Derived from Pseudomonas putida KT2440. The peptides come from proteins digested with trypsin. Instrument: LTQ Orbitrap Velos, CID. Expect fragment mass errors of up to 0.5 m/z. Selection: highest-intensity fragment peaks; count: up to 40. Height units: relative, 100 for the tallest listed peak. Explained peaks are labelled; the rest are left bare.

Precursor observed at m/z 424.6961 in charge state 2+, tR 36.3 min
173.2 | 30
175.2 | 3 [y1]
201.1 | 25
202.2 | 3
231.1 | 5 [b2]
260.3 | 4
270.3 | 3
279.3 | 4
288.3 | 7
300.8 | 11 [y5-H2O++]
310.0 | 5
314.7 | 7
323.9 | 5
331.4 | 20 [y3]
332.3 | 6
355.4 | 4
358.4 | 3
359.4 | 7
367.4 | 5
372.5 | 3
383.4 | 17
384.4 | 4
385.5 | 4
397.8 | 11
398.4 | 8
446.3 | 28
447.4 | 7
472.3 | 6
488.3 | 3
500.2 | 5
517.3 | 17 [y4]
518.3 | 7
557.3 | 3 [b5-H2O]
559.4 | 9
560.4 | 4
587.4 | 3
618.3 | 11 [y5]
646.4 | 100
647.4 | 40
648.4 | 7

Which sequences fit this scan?
DDTWGVR
Assignment confidence: confident

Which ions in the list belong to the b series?
b2.

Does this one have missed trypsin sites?
No site was missed.

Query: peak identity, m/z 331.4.
At m/z 331.4: y3, corresponding to the last 3 residues (GVR), charge 1+.